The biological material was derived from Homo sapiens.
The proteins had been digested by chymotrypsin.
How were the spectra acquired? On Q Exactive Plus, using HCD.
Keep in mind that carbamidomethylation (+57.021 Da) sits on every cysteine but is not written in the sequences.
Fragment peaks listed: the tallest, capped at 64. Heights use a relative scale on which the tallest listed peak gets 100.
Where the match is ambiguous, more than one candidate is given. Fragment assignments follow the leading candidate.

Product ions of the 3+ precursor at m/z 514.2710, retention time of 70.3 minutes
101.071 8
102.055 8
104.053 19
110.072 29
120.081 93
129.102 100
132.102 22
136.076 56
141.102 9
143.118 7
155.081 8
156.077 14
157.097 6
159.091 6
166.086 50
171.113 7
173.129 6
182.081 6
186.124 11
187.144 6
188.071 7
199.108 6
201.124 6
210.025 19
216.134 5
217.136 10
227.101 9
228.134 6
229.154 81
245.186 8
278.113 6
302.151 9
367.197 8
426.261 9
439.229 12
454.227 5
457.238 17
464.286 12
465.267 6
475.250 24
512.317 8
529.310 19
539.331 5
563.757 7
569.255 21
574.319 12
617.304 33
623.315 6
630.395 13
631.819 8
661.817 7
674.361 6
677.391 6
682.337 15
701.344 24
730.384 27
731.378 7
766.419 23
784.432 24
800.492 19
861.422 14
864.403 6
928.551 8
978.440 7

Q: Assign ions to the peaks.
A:
166.086	y1 +F
464.286	y4 +KGI
677.391	y6 +NV
186.124	b2 +KG
475.250	b5 +TST
701.344	b7 +PE
864.403	b8 +Y
978.440	b9 +N
631.819	b12++ +VKG
457.238	b5-H2O
623.315	b12-NH3++
102.055	Imm-E
120.081	Imm-F
136.076	Imm-Y

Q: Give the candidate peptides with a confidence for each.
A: KGTSTPEYNVKGIF
Confidence: 99%